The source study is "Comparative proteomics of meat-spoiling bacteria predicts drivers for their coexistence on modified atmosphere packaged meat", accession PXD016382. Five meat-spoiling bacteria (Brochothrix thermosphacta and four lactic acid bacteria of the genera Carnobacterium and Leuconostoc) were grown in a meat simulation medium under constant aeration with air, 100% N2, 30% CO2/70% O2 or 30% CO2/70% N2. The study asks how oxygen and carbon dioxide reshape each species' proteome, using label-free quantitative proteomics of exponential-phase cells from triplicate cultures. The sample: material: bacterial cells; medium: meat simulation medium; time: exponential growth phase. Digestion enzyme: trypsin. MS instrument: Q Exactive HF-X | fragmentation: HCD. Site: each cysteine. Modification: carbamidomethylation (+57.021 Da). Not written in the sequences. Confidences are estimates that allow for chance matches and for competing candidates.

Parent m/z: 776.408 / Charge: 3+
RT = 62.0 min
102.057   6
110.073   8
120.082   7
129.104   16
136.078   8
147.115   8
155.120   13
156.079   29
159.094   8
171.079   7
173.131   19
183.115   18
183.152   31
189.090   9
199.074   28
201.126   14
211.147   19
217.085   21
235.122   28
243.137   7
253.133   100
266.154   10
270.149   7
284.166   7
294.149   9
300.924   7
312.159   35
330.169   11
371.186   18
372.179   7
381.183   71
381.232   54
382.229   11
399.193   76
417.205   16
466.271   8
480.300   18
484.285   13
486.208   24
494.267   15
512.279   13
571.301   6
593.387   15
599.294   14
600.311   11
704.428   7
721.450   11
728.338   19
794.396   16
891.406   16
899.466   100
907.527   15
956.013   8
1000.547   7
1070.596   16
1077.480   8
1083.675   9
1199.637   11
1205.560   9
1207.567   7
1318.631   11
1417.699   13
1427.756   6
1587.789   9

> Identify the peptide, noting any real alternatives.
ESLSIPICDLEYWQLVKPH [0.99]

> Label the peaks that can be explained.
156.079: y1; 253.133: y2; 381.232: y3; 480.300: y4; 593.387: y5; 721.450: y6; 907.527: y7; 1070.596: y8; 1199.637: y9; 1427.756: y11; 1587.789: y12; 794.396: y12 2+; 899.466: y14 2+; 956.013: y15 2+; 217.085: b2; 330.169: b3; 417.205: b4; 235.122: y2-H2O; 199.074: b2-H2O; 312.159: b3-H2O; 399.193: b4-H2O; 512.279: b5-H2O; 102.057: a1; 189.090: a2; 173.131: internal SL-CO; 183.115: internal SL-H2O; 183.152: internal IP-CO; 201.126: internal SL; 211.147: internal IP; 243.137: internal LE; 486.208: internal PICD; 599.294: internal PICDL; 728.338: internal PICDLE; 110.073: immonium H; 136.078: immonium Y; 159.094: immonium W